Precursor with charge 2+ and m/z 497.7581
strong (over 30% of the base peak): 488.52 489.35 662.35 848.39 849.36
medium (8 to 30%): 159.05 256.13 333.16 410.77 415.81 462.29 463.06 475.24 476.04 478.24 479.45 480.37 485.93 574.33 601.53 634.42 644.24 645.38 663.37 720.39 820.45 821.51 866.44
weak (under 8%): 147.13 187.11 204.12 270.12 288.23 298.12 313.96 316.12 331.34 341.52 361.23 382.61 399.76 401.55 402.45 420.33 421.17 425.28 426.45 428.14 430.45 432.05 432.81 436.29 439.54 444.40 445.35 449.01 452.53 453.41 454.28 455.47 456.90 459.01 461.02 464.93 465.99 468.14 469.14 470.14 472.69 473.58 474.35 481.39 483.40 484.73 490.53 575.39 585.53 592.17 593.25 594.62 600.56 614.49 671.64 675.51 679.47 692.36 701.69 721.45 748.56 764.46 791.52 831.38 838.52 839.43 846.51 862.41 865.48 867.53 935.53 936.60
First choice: RYTGPSWK
Reliability: 99%
Also possible: n/a
Mods: none
Chemical formula: C46H67N13O12
Mass error: -1.6 ppm
Bond coverage: 4 of 7
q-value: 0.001
Neutral mass: 993.502 Da
Explained peaks:
y1	147.13
y2	333.16
y5	574.33
b3	421.17
b4	478.24
b6	662.35
b7	848.39
y2-NH3	316.12
y7-H2O++	410.77
b6-H2O	644.24
b7-NH3	831.38
a7 or y7-H2O	820.45
precursor-H2O++	488.52
W immonium	159.05
b6-H2O isotope	645.38
b6 isotope	663.37
b7 isotope	849.36

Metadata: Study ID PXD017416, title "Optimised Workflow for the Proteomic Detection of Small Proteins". The sample originates from Bacillus subtilis subsp. subtilis str. 168. Conditions of this sample: strain: 168 trp+; material: cells (intracellular proteins); extract: Lys-C digest; method: LTQ Orbitrap Elite, CID. Ions fragmented via CID. Fragment m/z values are accurate only to about 0.5.